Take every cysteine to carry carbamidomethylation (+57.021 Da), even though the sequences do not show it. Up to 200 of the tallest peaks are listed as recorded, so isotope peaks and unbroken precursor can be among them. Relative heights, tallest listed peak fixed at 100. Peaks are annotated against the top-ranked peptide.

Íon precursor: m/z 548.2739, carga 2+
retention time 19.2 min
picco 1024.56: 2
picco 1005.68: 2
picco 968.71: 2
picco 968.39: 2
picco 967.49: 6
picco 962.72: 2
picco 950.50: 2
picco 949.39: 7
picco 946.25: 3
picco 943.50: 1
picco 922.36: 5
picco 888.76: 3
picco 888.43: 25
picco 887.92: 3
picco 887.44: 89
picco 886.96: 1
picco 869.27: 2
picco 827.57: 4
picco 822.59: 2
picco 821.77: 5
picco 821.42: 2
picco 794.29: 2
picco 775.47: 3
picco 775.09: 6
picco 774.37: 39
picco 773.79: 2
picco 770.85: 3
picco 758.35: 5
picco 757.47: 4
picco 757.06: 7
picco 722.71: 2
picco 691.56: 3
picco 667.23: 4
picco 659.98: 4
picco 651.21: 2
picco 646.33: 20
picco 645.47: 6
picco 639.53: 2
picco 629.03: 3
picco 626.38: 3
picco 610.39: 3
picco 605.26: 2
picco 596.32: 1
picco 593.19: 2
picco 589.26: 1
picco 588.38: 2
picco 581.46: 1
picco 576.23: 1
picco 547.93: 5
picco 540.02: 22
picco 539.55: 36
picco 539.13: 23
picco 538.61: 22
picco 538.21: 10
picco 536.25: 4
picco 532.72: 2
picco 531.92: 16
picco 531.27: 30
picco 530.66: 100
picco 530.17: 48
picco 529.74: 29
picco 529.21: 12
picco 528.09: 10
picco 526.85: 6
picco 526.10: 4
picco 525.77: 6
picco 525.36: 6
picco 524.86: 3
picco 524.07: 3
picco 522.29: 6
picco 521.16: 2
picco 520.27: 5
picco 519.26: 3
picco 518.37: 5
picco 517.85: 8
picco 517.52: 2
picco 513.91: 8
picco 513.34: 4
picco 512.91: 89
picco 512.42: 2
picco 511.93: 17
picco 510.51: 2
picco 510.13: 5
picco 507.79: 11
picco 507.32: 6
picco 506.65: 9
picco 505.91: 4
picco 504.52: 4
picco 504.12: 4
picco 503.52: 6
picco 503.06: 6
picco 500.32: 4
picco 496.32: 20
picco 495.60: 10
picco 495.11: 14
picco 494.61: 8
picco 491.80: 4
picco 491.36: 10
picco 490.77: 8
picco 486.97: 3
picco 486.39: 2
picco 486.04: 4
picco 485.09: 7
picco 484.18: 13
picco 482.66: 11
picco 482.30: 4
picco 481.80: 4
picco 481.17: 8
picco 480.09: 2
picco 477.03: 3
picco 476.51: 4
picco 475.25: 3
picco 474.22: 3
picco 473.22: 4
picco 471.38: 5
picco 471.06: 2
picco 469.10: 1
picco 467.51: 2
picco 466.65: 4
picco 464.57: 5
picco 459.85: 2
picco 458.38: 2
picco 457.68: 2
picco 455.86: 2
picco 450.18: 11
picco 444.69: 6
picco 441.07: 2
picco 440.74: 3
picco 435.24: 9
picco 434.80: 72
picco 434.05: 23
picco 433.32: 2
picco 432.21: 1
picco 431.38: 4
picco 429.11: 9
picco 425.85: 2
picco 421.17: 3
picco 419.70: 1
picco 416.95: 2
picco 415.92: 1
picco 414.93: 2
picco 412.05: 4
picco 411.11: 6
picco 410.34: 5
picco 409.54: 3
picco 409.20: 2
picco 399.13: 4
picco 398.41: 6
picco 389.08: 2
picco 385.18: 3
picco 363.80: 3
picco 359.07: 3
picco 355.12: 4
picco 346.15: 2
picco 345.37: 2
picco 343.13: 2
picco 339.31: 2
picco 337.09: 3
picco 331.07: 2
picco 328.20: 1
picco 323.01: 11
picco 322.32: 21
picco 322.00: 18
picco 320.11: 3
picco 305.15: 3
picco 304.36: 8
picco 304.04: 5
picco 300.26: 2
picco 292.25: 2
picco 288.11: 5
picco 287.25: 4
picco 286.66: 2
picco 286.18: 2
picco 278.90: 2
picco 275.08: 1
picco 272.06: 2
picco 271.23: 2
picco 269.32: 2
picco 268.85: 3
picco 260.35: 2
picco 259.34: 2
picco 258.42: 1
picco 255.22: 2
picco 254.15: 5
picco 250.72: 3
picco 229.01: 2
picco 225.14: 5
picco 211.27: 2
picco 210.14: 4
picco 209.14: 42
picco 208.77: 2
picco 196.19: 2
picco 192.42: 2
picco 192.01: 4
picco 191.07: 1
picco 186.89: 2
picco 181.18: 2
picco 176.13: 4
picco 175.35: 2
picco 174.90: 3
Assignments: b2 209.14; b3 322.32; b4-NH3 433.32; b4 450.18; y5 486.39; y9^2+ 512.91; precursor-H2O^2+ 539.55; b5 610.39; y6 646.33; b6 667.23; y7 774.37; y8 887.44; b9 949.39; b9 M+1 950.50
Sequence: AHLQCGPGQK 99%
Modified residues: only the fixed ones
Molecular formula: C45H74N16O14S
Theoretical neutral mass: 1094.5291 Da
Error: +3.8 ppm
Bonds covered: 7 of 9
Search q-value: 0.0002
Observed mass: 1094.533 Da
Order not fixed by the main ion series: P7-Q9

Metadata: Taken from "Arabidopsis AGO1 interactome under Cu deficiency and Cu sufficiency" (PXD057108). Derived from Arabidopsis thaliana. Seedlings grown 12 days on Cu-sufficient or Cu-deficient plates; TST-AGO1 complexes purified on Strep-Tactin XT; short SDS-PAGE, in-gel trypsin digestion, C18 desalting; nanoLC C18 60 min gradient, Orbitrap Fusion positive DDA Top50 with CID ion-trap MS/MS. Experimental condition: strain: Col-0; material: seedlings; time: 12 days growth; extract: Strep-Tactin affinity purification of TST-AGO1 complexes. The digestion used trypsin. For these measurements the instrument was Orbitrap Fusion and fragmentation was done by CID. The fragment scans are low resolution (about ±0.5 m/z).